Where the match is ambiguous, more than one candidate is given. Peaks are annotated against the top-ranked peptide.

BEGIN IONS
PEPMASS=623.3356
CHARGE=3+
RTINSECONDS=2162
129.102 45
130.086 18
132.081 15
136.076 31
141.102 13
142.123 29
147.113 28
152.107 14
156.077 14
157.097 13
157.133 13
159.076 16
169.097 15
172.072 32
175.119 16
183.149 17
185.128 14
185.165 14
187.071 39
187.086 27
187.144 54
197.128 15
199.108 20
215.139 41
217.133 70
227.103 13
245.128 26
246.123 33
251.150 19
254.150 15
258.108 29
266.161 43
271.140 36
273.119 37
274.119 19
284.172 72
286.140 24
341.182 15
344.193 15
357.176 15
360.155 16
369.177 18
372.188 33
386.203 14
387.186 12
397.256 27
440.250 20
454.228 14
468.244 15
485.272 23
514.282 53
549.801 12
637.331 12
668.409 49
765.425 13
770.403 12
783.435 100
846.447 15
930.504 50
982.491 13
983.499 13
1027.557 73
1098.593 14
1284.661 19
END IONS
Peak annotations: 147.11 [y1], 284.17 [y2], 397.26 [y3], 668.41 [y6], 783.44 [y7], 930.50 [y8], 1027.56 [y9], 514.28 [y9^2+], 1098.59 [y10], 549.80 [y10^2+], 1284.66 [y12], 215.14 [b2], 386.20 [b4], 485.27 [b5], 770.40 [b8], 129.10 [y1-18], 130.09 [y1-17], 266.16 [y2-18], 765.43 [y7-18], 197.13 [b2-18], 254.15 [b3-18], 369.18 [b4-17], 468.24 [b5-17], 187.14 [a2], 141.10 [internal AP-28], 157.10 [internal VG], 159.08 [internal TG], 169.10 [internal AP], 172.07 [internal GN], 187.07 [internal GE], 217.13 [internal PF-28], 245.13 [internal PF], 251.15 [internal IH], 258.11 [internal GEA], 271.14 [internal GNV], 273.12 [internal TGN], 286.14 [internal VGE], 357.18 [internal VGEA], 360.16 [internal PFN[Deamidated]], 372.19 [internal TGNV], 387.19 [internal N[Deamidated]GTL]
Best hit: LTGNVVGEAPFN[Deamidated]GTLIHK
Certainty: 99%
PTMs: deamidation on N12 | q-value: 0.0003 | Stretches of unproven order: L1-T2, G3-N4, G7-E8, G13-L15

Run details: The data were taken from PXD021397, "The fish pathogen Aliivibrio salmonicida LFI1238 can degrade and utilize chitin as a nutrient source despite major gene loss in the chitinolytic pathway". Sample from Aliivibrio salmonicida LFI1238. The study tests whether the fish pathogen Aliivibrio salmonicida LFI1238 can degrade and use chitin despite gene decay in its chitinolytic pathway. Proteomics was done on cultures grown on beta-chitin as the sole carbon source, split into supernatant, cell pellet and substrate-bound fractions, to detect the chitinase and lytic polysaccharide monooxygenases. Cleaved with trypsin. The instrument was Q Exactive, and the fragmentation method was HCD.